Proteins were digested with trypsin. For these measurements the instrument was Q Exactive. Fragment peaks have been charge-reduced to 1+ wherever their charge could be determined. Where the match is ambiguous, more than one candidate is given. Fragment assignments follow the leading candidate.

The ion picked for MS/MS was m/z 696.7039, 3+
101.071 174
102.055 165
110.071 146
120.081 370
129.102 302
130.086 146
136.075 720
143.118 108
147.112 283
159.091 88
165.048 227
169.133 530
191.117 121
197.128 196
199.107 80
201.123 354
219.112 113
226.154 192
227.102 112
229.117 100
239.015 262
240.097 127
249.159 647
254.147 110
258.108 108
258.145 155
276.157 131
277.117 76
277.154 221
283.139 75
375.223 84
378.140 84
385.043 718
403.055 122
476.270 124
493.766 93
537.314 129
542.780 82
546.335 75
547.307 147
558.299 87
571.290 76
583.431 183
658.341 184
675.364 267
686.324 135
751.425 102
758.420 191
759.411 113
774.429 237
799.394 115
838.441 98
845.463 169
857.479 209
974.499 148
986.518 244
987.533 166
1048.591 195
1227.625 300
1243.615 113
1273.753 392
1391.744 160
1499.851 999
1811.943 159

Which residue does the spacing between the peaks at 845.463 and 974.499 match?
Spacing 129.036 -> glutamate (E), residue mass 129.043.

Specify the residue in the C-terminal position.
K = lysine.

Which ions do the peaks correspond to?
- y1+ +K, 147.112
- y2+ +E, 276.157
- y3+ +V, 375.223
- y4+ +T, 476.270
- y5+ +A, 547.307
- y6+ +Q, 675.364
- y7+ +V, 774.429
- y8+ +A, 845.463
- y9+ +E, 974.499
- y16+, 1811.943
- b2+ +YI, 277.154
- b4+ +IR, 546.335
- b6+ +PD, 758.420
- b7+ +V, 857.479
- b8+ +E, 986.518
- b8++, 493.766
- b10+ +QE, 1243.615
- y1-H2O+, 129.102
- y1-NH3+, 130.086
- y2-H2O+, 258.145
- y6-NH3+, 658.341
- y10-H2O++, 542.780
- a2+, 249.159
- imm. Q, 101.071
- imm. E, 102.055
- imm. Y, 136.075

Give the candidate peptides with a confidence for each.
1) YIIRPDVEQEAVQATVEK | secure

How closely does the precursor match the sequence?
Taking 696.7039 as the calculated m/z, the error equals 0.0 ppm.

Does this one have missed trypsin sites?
The peptide contains none.

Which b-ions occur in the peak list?
b2, b4, b6, b7, b8 and b10.